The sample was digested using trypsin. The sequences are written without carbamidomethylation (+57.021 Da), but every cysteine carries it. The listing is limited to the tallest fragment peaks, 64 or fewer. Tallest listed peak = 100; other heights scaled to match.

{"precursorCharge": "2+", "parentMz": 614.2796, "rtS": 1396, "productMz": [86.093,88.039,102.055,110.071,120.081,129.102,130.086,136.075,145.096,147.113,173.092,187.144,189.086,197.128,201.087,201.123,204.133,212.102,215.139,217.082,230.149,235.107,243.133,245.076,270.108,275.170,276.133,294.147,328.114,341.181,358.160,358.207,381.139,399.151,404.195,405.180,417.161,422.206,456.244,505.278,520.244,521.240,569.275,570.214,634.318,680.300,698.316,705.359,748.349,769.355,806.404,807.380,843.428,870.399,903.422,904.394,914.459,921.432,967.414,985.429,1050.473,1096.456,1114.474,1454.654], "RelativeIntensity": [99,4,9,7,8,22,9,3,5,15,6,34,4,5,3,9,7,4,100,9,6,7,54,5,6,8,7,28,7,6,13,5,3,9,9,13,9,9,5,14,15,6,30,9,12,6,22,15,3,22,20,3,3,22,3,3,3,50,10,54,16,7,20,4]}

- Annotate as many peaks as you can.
  147.113 y1+, 294.147 y2+, 422.206 y3+, 569.275 y4+, 698.316 y5+, 769.355 y6+, 870.399 y7+, 985.429 y8+, 1114.474 y9+, 243.133 b2+, 358.160 b3+, 129.102 y1-H2O+, 130.086 y1-NH3+, 230.149 y2-CH4SO+, 358.207 y3-CH4SO+, 404.195 y3-H2O+, 405.180 y3-NH3+, 505.278 y4-CH4SO+, 634.318 y5-CH4SO+, 680.300 y5-H2O+, 705.359 y6-CH4SO+, 806.404 y7-CH4SO+, 921.432 y8-CH4SO+, 967.414 y8-H2O+, 1050.473 y9-CH4SO+, 1096.456 y9-H2O+, 215.139 a2+, 145.096 TA-CO internal, 173.092 TA internal, 189.086 DT-CO internal, 201.087 AE internal, 217.082 DT internal, 245.076 ED internal, 276.133 FQ internal, 417.161 EDTA internal, 88.039 imm. D, 102.055 imm. E, 120.081 imm. F

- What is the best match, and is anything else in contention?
  IEDTAEFQM[+15.9949]K 0.99

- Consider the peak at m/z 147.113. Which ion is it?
  mz=147.113; ion=y1+; description=the last residue (K), charge 1+

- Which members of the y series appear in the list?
  y1, y2, y3, y4, y5, y6, y7, y8 and y9.

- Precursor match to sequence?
  The error is -3.5 ppm, given a calculated m/z of 614.2817.

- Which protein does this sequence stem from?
  Sulfite reductase [NADPH] subunit beta (SMACR_07163, A0A8S8ZTY8), residues 1326 to 1335.